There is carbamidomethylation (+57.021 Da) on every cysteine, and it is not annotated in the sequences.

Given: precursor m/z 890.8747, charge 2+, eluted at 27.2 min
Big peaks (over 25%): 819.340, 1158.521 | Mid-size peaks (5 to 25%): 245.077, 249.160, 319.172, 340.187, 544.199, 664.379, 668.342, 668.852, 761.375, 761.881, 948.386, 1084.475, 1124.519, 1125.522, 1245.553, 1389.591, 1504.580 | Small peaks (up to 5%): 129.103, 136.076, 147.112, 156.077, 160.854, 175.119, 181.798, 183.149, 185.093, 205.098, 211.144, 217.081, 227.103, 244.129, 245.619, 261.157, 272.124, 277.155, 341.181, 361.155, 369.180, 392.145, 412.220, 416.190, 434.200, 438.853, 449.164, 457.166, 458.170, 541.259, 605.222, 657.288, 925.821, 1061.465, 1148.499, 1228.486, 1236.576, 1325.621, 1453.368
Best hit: DEFGSSPLEPGACN(+0.98)GSR (99%)
Elemental formula: C72H109N21O30S
Mass error: -1.2 ppm
Source protein: Ubiquitin carboxyl-terminal hydrolase 4 (USP4, Q13107)
Position in protein: 637-653
Protein's organism: Homo sapiens
Neutral mass: 1779.735 Da
Order not fixed by the main ion series: D1-E2, P10-C13, G15-S16
Explained peaks:
- 175.119: y1
- 319.172: y3
- 434.200: y4
- 819.340: y8
- 948.386: y9
- 1061.465: y10
- 1158.521: y11
- 1245.553: y12
- 245.077: b2
- 392.145: b3
- 449.164: b4
- 416.190: y4-H2O
- 605.222: b6-H2O
- 217.081: a2
- 183.149: internal PL-CO
- 185.093: internal SP
- 205.098: internal FG
- 211.144: internal PL
- 227.103: internal EP
- 272.124: internal SSP
- 340.187: internal PLE

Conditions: In terms of species, the sample is from Homo sapiens. Recorded for this sample: run type: fraction series; strain: Hep3B; material: cells; health: hepatocellular carcinoma; method: Q Exactive, data-dependent LC-MS/MS; fraction: fraction 17. Dissociation method: HCD.